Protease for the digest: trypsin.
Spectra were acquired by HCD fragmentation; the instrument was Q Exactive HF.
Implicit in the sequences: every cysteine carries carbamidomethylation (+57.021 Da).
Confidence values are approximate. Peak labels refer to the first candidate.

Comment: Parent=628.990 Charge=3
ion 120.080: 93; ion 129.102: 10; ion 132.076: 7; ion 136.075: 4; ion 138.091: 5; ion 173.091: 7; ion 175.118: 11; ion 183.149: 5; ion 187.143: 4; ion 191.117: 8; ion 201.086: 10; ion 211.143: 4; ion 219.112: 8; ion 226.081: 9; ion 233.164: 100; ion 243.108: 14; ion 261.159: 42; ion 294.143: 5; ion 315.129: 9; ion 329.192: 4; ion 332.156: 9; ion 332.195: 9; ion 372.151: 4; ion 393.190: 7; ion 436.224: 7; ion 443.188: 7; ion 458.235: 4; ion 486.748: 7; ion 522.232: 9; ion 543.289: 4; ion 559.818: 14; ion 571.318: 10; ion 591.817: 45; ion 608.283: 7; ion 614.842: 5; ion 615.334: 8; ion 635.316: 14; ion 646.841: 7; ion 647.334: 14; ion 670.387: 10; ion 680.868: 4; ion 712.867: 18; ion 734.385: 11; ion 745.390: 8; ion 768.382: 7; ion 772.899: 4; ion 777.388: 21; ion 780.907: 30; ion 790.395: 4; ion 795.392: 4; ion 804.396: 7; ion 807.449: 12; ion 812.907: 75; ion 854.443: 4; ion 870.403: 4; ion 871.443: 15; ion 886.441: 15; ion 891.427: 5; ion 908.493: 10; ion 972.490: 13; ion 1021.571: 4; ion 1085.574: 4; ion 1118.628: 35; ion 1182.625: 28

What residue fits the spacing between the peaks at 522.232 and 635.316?
They sit 113.084 apart, and that matches leucine or isoleucine (L/I) (residue mass 113.084).

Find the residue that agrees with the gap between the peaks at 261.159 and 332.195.
Between the peaks lies a gap of 71.036, matching alanine (A), for which the residue mass is 71.037.

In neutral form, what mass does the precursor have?
Using (m/z − 1.00728) × 3, the mass is 1883.948 Da.

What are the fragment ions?
mz,ion
175.118,y1
393.190,y3
522.232,y4
635.316,y5
734.385,y6
871.443,y7
436.224,y7²⁺
972.490,y8
486.748,y8²⁺
1085.574,y9
543.289,y9²⁺
1182.625,y10
591.817,y10²⁺
712.867,y12²⁺
777.388,y13²⁺
812.907,y14²⁺
886.441,y15²⁺
261.159,b2
332.195,b3
329.192,y3-CH4SO
458.235,y4-CH4SO
571.318,y5-CH4SO
670.387,y6-CH4SO
807.449,y7-CH4SO
908.493,y8-CH4SO
1021.571,y9-CH4SO
1118.628,y10-CH4SO
559.818,y10-CH4SO²⁺
646.841,y11-H2O²⁺
647.334,y11-NH3²⁺
680.868,y12-CH4SO²⁺
745.390,y13-CH4SO²⁺
768.382,y13-H2O²⁺
780.907,y14-CH4SO²⁺
804.396,y14-NH3²⁺
854.443,y15-CH4SO²⁺
233.164,a2
173.091,int. AE-CO
183.149,int. PL-CO
191.117,int. FA-CO
201.086,int. AE
211.143,int. PL
219.112,int. FA
243.108,int. NQ
315.129,int. AEN
372.151,int. ENQ
443.188,int. AENQ
120.080,Imm-F

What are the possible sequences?
#1 LFAENQPLTHVIEAM(ox)R, 0.99

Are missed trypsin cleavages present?
There are none.

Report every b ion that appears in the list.
b2 and b3.

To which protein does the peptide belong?
ABC superfamily ATP binding cassette transporter membrane protein, Drug Exporter-1 (DrugE1) Family (NVIE_007140, A0A060HHB0), residues 219 to 234.

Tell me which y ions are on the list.
y1, y3, y4, y5, y6, y7, y8, y9, y10, y12, y13, y14 and y15.